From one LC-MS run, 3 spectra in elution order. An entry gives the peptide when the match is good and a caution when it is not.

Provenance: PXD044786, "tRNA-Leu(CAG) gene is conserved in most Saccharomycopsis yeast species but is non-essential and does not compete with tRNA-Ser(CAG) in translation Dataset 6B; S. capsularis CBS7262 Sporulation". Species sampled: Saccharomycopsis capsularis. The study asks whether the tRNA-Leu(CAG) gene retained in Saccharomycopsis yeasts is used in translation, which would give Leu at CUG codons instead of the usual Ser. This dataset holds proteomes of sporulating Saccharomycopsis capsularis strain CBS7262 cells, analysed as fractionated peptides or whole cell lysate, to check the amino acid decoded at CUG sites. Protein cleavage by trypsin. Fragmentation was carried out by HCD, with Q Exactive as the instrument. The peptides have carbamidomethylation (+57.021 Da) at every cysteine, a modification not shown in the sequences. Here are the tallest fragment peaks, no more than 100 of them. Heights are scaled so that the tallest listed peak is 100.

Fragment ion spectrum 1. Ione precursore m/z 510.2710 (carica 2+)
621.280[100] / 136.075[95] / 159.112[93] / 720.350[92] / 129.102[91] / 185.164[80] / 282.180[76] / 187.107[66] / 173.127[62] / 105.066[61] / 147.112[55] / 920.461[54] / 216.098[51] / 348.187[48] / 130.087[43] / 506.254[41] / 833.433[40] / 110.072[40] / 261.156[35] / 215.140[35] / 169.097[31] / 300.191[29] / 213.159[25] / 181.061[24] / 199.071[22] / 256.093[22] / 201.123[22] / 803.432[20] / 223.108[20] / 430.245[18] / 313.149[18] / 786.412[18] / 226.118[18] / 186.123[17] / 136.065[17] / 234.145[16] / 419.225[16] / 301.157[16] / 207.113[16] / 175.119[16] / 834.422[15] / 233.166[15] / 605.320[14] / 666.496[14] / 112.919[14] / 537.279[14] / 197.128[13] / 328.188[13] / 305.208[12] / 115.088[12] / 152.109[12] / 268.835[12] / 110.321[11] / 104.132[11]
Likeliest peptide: not identified

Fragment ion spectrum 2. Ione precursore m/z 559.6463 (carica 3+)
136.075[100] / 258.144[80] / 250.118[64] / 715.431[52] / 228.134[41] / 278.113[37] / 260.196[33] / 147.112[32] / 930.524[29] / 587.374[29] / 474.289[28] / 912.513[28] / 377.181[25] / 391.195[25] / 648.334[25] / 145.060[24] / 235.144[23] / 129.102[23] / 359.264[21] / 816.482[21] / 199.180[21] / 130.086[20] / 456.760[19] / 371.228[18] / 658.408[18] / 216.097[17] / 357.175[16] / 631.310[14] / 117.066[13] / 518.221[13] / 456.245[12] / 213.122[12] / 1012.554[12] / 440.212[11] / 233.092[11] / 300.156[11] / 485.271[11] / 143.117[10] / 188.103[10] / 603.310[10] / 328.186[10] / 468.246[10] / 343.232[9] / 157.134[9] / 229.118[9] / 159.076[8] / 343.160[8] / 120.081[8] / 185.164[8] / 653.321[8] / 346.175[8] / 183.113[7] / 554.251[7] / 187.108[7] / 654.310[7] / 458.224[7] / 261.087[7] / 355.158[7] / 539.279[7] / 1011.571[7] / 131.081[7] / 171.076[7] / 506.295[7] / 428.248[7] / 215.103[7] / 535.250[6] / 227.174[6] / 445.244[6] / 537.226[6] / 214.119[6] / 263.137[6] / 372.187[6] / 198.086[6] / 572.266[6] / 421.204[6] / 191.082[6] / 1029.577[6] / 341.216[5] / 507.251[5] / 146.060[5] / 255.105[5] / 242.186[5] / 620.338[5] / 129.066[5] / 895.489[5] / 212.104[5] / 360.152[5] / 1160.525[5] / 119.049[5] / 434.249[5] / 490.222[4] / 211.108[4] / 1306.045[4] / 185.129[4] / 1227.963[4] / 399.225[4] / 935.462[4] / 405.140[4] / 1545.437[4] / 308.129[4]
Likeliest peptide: QLVSVNVTAGWKSGTK as its M+2 isotope, less likely
Peaks accounted for:
129.102	y1-H2O
130.086	y1-NH3
147.112	y1
341.216	b3
428.248	b4
468.246	y9++
895.489	b9-NH3
912.513	b9

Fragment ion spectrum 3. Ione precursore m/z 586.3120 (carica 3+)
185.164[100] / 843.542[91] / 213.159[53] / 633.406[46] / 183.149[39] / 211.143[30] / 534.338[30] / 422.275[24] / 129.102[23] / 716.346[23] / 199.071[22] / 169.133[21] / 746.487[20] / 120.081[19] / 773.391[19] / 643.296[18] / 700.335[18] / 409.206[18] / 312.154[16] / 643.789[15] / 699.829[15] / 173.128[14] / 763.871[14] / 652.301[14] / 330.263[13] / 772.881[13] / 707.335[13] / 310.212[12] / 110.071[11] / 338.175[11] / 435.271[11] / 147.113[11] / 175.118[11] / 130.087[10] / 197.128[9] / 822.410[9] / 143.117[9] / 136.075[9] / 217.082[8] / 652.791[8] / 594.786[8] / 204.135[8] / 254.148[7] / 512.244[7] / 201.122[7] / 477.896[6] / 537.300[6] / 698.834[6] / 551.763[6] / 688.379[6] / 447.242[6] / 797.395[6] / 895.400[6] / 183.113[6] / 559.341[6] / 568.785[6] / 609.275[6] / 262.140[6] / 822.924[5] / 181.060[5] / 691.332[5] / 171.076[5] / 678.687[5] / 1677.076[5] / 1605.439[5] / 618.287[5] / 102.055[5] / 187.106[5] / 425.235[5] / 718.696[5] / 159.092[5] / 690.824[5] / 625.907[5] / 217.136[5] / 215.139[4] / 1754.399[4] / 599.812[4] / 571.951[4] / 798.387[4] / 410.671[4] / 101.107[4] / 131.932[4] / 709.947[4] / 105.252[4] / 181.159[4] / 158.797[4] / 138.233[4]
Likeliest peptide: IVLPVDFVIADKFDK + a calcium ion in place of two protons (+37.947 Da) (site open), highly likely
Peaks accounted for:
101.107	imm(K)
120.081	imm(F)
129.102	y1-H2O
130.087	y1-NH3
147.113	y1
185.164	a2
213.159	b2
262.140	y2
310.212	internal VLP
409.206	y3
477.896	y12+++
537.300	y4
609.275	y10-H2O++
618.287	y10++
707.335	y12-H2O++
716.346	y12++
763.871	y13-H2O++
772.881	y13++
797.395	b14-NH3++
822.410	b7